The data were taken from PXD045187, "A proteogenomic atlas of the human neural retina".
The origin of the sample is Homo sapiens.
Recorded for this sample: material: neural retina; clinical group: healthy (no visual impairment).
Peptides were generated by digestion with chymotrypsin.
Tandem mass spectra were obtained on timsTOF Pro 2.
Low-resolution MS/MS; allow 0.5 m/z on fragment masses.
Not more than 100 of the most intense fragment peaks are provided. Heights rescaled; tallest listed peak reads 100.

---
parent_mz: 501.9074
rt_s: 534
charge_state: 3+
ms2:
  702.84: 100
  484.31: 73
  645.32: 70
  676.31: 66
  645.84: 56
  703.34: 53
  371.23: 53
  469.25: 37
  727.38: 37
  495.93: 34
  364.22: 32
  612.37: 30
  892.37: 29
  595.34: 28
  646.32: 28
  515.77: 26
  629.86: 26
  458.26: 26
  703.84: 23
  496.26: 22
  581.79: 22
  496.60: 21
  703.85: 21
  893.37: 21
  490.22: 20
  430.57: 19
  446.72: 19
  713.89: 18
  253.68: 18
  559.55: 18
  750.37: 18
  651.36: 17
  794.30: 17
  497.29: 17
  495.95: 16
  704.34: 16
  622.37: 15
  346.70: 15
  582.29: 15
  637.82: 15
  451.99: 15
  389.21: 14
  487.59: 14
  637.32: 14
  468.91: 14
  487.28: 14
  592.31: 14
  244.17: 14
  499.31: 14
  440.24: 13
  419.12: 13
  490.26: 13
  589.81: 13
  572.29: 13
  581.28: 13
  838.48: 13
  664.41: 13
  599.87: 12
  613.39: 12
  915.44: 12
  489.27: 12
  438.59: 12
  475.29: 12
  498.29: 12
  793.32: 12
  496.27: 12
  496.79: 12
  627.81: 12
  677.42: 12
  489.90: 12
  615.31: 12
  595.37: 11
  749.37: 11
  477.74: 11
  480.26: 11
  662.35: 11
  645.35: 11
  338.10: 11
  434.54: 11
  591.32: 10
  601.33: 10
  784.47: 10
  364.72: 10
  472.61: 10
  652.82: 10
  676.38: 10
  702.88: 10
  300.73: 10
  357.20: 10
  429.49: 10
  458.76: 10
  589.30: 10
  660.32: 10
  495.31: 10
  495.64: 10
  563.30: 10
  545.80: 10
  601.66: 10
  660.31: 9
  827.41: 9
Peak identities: y6++ (364.22), y3 (371.23), b7++ (389.21), b8++ (446.72), y8++ (458.26), y12+++ (469.25), y4 (484.31), prec-H2O+++ (495.93), y9++ (515.77), b5-NH3 or y10-H2O++ (572.29), y10++ (581.28), b5 (589.30), y5-NH3 (595.34), y5 (612.37), y5 M+1 (613.39), y11++ (645.32), b6 (676.31), y12++ (702.84), y6 (727.38), b8 (892.37), b8 M+1 (893.37), y8 (915.44)
Top candidate: VDKMDSTDQISKH (99%)
Elemental formula: C61H102N18O24S | Monoisotopic mass: 1502.7035 Da | Precursor mass error: -2.1 ppm | Backbone bonds with an ion: 10 of 12 | Protein: Interphotoreceptor matrix proteoglycan 2 (IMPG2, Q9BZV3) | Location: 652-664 | Taxon: Homo sapiens | Observed mass: 1502.700 Da | Cleavage: one end was not made by the enzyme | Residues whose order the peaks leave open: S11-H13